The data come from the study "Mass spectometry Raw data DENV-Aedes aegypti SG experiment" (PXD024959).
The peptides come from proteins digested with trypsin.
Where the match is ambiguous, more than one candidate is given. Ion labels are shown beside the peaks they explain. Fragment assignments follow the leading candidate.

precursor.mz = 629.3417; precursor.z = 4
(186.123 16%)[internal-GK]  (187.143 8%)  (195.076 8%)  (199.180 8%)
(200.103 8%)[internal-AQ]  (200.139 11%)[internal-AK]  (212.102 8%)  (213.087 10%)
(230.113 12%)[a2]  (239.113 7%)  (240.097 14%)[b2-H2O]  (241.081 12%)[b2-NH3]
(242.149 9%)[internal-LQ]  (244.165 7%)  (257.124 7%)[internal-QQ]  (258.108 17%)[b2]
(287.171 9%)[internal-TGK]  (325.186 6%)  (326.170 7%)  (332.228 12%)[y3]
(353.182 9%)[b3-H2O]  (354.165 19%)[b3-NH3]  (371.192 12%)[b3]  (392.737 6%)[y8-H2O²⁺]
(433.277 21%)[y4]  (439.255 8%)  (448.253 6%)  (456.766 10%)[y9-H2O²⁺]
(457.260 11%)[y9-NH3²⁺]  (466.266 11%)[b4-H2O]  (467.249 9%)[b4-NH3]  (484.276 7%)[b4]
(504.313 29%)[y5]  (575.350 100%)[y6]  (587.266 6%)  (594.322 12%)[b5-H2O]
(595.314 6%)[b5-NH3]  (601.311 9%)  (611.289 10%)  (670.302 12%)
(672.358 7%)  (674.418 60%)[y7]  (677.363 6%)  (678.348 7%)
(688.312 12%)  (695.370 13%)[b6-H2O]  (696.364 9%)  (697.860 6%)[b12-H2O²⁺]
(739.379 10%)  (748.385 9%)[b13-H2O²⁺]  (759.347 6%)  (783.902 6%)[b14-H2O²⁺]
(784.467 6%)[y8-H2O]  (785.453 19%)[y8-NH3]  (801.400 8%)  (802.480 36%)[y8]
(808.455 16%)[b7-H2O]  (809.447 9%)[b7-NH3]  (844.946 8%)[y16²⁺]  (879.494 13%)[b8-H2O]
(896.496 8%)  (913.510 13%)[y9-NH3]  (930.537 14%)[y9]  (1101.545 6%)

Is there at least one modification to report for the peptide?
Nope.

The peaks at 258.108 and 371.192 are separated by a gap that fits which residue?
Peak-to-peak difference 113.084; matches leucine or isoleucine (L/I), residue mass 113.084.

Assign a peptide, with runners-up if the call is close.
* QELLQTIAKEEETAQQVAATGKK 99%

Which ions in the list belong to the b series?
b2, b3 and b4.